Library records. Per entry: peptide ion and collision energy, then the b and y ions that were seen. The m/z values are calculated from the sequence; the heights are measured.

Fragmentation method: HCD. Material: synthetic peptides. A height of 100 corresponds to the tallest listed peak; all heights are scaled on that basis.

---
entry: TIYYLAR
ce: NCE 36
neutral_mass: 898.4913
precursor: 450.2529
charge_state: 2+
mz: [175.119, 215.139, 246.156, 359.240, 522.303, 685.367, 798.451]
intensity: [33, 13, 8, 16, 32, 100, 3]
ann: ["y1", "b2", "y2", "y3", "y4", "y5", "y6"]

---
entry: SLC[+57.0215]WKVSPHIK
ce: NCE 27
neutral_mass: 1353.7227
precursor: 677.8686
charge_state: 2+
mz: [147.113, 201.123, 260.197, 361.154, 397.256, 404.756, 494.309, 497.795, 547.233, 548.274, 577.811, 581.341, 604.816, 634.353, 675.328, 680.409, 774.397, 808.504, 861.429, 958.482, 994.583, 1095.540, 1154.614, 1208.625]
intensity: [12, 12, 23, 41, 9, 1, 28, 5, 9, 80, 100, 37, 36, 9, 6, 47, 24, 39, 15, 4, 41, 21, 20, 7]
ann: ["y1", "b2", "y2", "b3", "y3", "y7(2+)", "y4", "y8(2+)", "b4", "b9(2+)", "y9(2+)", "y5", "b10(2+)", "y10(2+)", "b5", "y6", "b6", "y7", "b7", "b8", "y8", "b9", "y9", "b10"]

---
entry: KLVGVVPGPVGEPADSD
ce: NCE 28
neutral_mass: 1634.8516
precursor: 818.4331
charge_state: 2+
mz: [134.045, 221.077, 242.186, 336.104, 341.255, 398.276, 407.141, 424.274, 473.808, 497.345, 502.319, 504.194, 566.840, 596.413, 615.366, 633.236, 650.885, 690.258, 693.466, 708.398, 750.487, 751.914, 789.326, 847.540, 886.379, 943.400, 946.608, 1003.630, 1040.453, 1132.672, 1139.521, 1295.611, 1300.762, 1415.789]
intensity: [1, 7, 2, 5, 9, 2, 1, 1, 1, 36, 1, 99, 3, 100, 1, 2, 1, 6, 4, 3, 6, 2, 1, 1, 6, 4, 20, 5, 72, 56, 13, 1, 4, 2]
ann: ["y1", "y2", "b2", "y3", "b3", "b4", "y4", "b9(2+)", "b10(2+)", "b5", "b11(2+)", "y5", "b12(2+)", "b6", "b13(2+)", "y6", "b14(2+)", "y7", "b7", "b15(2+)", "b8", "b16(2+)", "y8", "b9", "y9", "y10", "b10", "b11", "y11", "b12", "y12", "y14", "b14", "b15"]

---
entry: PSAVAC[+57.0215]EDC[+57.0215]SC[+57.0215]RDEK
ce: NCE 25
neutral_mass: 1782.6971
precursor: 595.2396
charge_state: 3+
mz: [147.113, 185.092, 256.129, 276.155, 355.198, 426.235, 477.692, 535.206, 586.265, 599.727, 679.742, 707.314, 715.261, 754.782, 764.795, 794.346, 800.313, 819.303, 830.335, 843.829, 954.377, 1069.404]
intensity: [5, 25, 18, 33, 16, 6, 15, 5, 7, 3, 16, 6, 62, 52, 35, 2, 87, 6, 5, 100, 3, 2]
ann: ["y1", "b2", "b3", "y2", "b4", "b5", "y7(2+)", "y8(2+)", "b6", "y9(2+)", "y10(2+)", "y5", "y11(2+)", "b13(2+)", "y12(2+)", "y6", "y13(2+)", "b14(2+)", "b8", "y14(2+)", "y7", "y8"]

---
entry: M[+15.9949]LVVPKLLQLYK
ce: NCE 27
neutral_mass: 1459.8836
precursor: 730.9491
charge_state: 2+
mz: [147.113, 261.127, 310.176, 360.195, 423.260, 459.264, 501.821, 519.823, 551.355, 556.316, 576.365, 600.889, 657.431, 664.403, 777.487, 797.495, 905.582, 910.579, 1002.635, 1038.638, 1101.703, 1151.722, 1200.771, 1313.855]
intensity: [8, 34, 15, 76, 5, 22, 10, 4, 6, 1, 4, 9, 3, 4, 5, 1, 2, 1, 100, 4, 37, 6, 20, 2]
ann: ["y1", "b2", "y2", "b3", "y3", "b4", "y8(2+)", "b9(2+)", "y9(2+)", "b5", "b10(2+)", "y10(2+)", "y11(2+)", "y5", "y6", "b7", "y7", "b8", "y8", "b9", "y9", "b10", "y10", "y11"]

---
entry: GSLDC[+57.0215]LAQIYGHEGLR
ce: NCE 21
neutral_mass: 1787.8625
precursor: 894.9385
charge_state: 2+
mz: [175.119, 345.224, 373.172, 474.267, 533.202, 611.326, 628.841, 646.286, 668.347, 708.856, 717.324, 766.370, 822.912, 831.411, 845.382, 866.428, 944.495, 958.466, 1072.553, 1121.530, 1143.591, 1178.551, 1256.675, 1315.610, 1416.705, 1444.653, 1614.758]
intensity: [16, 23, 5, 22, 9, 15, 4, 17, 56, 55, 26, 29, 19, 100, 23, 16, 49, 39, 53, 19, 56, 6, 15, 11, 4, 12, 9]
ann: ["y1", "y3", "b4", "y4", "b5", "y5", "y11(2+)", "b6", "y6", "y12(2+)", "b7", "y13(2+)", "y14(2+)", "y7", "b8", "y15(2+)", "y8", "b9", "y9", "b10", "y10", "b11", "y11", "b12", "y12", "b13", "b15"]

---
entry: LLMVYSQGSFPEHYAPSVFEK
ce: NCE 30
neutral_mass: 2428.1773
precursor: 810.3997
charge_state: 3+
mz: [147.113, 227.175, 276.155, 358.216, 423.224, 457.284, 522.292, 539.272, 609.324, 620.348, 652.320, 706.377, 707.380, 725.854, 769.370, 777.414, 797.880, 861.910, 862.411, 905.426, 940.477, 986.957, 1036.492, 1077.522, 1077.536, 1102.012, 1158.554, 1206.579, 1303.632, 1450.700, 1537.732, 1594.754]
intensity: [12, 100, 10, 42, 22, 8, 3, 7, 3, 2, 19, 32, 11, 7, 4, 18, 18, 7, 8, 42, 10, 47, 18, 6, 6, 18, 3, 3, 29, 4, 2, 6]
ann: ["y1", "b2", "y2", "b3", "y3", "b4", "y4", "y9(2+)", "y5", "b5", "y11(2+)", "y6", "b6", "y12(2+)", "y13(2+)", "y7", "y14(2+)", "y15(2+)", "b15(2+)", "y16(2+)", "y8", "y17(2+)", "y18(2+)", "b19(2+)", "y9", "y19(2+)", "y20(2+)", "y10", "y11", "y12", "y13", "y14"]

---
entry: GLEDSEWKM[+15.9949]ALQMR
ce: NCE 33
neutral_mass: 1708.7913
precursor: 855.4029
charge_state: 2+
mz: [171.113, 175.119, 306.159, 434.218, 540.278, 547.302, 618.339, 648.315, 705.829, 765.375, 826.892, 893.470, 1079.549]
intensity: [67, 97, 34, 73, 57, 45, 100, 64, 55, 83, 37, 75, 56]
ann: ["b2", "y1", "y2", "y3", "y8(2+)", "y4", "y5", "y10(2+)", "y11(2+)", "y6", "y13(2+)", "y7", "y8"]

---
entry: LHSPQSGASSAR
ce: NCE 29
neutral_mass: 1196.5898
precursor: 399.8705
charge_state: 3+
mz: [175.119, 246.156, 251.150, 333.188, 338.182, 420.220, 491.257, 548.279, 635.311, 707.347]
intensity: [24, 13, 23, 30, 33, 100, 43, 49, 47, 10]
ann: ["y1", "y2", "b2", "y3", "b3", "y4", "y5", "y6", "y7", "b7"]

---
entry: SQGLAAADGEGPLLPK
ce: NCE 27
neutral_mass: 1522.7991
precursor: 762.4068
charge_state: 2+
mz: [147.113, 216.098, 244.166, 273.119, 357.250, 386.203, 457.241, 528.278, 567.386, 624.408, 714.342, 718.891, 810.472, 925.499, 996.536, 1054.480, 1067.573, 1138.610, 1280.648, 1308.716]
intensity: [27, 48, 100, 54, 12, 23, 17, 12, 7, 17, 19, 7, 23, 34, 61, 18, 56, 61, 17, 26]
ann: ["y1", "b2", "y2", "b3", "y3", "b4", "b5", "b6", "y5", "y6", "b8", "y15(2+)", "y8", "y9", "y10", "b12", "y11", "y12", "b14", "y14"]